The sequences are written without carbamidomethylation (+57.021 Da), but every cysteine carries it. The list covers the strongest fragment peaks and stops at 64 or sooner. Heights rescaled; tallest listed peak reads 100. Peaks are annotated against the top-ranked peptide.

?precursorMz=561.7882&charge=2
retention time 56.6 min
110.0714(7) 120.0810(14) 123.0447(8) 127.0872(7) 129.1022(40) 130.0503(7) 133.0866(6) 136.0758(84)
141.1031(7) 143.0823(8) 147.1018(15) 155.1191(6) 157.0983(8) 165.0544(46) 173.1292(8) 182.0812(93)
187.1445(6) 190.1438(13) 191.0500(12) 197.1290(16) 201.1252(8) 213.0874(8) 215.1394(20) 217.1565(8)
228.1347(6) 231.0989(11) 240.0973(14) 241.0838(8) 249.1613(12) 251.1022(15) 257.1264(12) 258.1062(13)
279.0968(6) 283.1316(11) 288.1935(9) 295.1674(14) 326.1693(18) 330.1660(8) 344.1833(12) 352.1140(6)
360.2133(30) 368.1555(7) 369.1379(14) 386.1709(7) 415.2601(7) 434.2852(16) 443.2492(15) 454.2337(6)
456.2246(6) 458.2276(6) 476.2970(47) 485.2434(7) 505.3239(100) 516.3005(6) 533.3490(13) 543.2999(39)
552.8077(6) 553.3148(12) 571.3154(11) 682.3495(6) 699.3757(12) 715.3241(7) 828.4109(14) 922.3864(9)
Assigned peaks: y1 +Y 182.08, y2 +L 295.17, b2 +QE 258.11, b4 +IS 458.23, b6 +QE 715.32, b7 +L 828.41, b2-H2O 240.10, b2-NH3 241.08, internal EIS 330.17, imm. Y 136.08
Top candidate: QEISQELLY 0.98
Modifications: none; Chemical formula: C50H79N11O18; Taxon: Homo sapiens; Observed mass: 1121.562 Da; Stretches of unproven order: Q1-E2, I3-S4, Q5-E6

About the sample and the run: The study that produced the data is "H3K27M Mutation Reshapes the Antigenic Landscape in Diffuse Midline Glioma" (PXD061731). The biological source of the sample is Homo sapiens. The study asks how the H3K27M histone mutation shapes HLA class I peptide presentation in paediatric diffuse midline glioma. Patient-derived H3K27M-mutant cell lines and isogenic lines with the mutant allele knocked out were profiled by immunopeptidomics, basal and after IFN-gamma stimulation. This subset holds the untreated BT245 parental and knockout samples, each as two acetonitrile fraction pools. Recorded for this sample: strain: BT245; material: cells; genotype: H3K27M knockout (mutant H3F3A allele disrupted); health: diffuse midline glioma, H3K27-altered; treatment: untreated; medium: tumour stem medium; extract: HLA class I immunoprecipitation (W6/32). Take into account that no protease digestion was applied to these peptides. Recorded with HCD fragmentation (instrument: Orbitrap Exploris 480).